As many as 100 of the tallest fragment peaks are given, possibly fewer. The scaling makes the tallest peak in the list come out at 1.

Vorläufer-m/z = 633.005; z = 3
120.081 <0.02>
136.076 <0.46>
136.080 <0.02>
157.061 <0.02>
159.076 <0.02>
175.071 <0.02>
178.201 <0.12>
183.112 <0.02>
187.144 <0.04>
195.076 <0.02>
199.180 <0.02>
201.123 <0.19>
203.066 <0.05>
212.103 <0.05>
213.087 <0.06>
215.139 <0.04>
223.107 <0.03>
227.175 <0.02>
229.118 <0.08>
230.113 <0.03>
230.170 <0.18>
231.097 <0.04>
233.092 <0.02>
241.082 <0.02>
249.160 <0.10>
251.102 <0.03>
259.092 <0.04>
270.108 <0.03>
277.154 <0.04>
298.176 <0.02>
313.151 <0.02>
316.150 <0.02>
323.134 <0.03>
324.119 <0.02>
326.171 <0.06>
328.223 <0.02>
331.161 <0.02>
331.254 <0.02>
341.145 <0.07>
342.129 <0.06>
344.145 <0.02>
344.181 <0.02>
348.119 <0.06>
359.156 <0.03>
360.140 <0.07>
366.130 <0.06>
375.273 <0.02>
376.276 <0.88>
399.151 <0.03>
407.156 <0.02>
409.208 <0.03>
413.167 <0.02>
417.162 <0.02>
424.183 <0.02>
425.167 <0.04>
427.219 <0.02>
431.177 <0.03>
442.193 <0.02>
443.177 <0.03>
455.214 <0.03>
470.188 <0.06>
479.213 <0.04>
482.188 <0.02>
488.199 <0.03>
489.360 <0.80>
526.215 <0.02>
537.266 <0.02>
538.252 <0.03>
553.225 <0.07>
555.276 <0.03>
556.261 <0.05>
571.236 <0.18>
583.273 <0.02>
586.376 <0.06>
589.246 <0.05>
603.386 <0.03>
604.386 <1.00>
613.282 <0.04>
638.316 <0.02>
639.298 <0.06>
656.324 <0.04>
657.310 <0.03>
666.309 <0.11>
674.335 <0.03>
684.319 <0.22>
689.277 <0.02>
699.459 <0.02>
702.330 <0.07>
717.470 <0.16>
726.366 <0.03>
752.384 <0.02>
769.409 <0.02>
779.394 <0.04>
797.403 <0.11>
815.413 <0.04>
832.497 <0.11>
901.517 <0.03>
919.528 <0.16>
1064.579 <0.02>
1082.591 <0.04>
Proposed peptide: AGTEETILYSDIDLK[+229.1629]
Confidence: firm
Modified residues: a TMT 6/10/11-plex tag on K15; Theoretical neutral mass: 1895.9931 Da; Share of listed intensity explained: 83%; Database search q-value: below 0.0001; Protein match: Omega-amidase NIT2 (Nit2, Q9JHW2); Residues: 235-249; Protein's organism: Mus musculus; Order taken from the database: A1-T3
Marked peaks:
136.076 Imm-Y
159.076 int GT
175.071 int SD-CO
187.144 int TI-CO
199.180 int IL-CO
201.123 int DI-CO
203.066 int SD
212.103 b3-H2O+
213.087 int TE-H2O
215.139 int TI
223.107 int YS-CO
227.175 int IL
229.118 int DI
230.113 b3+
230.170 intact tag
231.097 int TE
233.092 int YS-H2O
241.082 int EE-H2O
249.160 int LY-CO
251.102 int YS
259.092 int EE
277.154 int LY
316.150 int SDI
326.171 int ETI-H2O
328.223 int TIL
331.161 a4+
341.145 b4-H2O+
342.129 int TEE-H2O
344.145 int DID
344.181 int ETI
348.119 int YSD-H2O
359.156 b4+
360.140 int TEE
366.130 int YSD
376.276 y1+
417.162 int GTEE
431.177 int SDID
470.188 b5-H2O+
479.213 int LYSD
488.199 b5+
489.360 y2+
571.236 b6-H2O+
586.376 y3-H2O+
589.246 b6+
604.386 y3+
674.335 a7+
684.319 b7-H2O+
699.459 y4-H2O+
702.330 b7+
717.470 y4+
797.403 b8-H2O+
815.413 b8+
832.497 y5+
901.517 y6-H2O+
919.528 y6+
1064.579 y7-H2O+
1082.591 y7+

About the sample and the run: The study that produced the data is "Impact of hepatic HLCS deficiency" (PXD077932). The sample was sourced from Mus musculus. Conditions of this sample: run type: fraction series; material: liver; genotype: Hlcs floxed; time: 24 h fasted; tmt mix: eGFP-injected control and iCre-injected Hlcs liver knockout; fraction: 24. The proteins underwent trypsin digestion. Spectra were acquired by HCD fragmentation; the instrument was Orbitrap Fusion Lumos.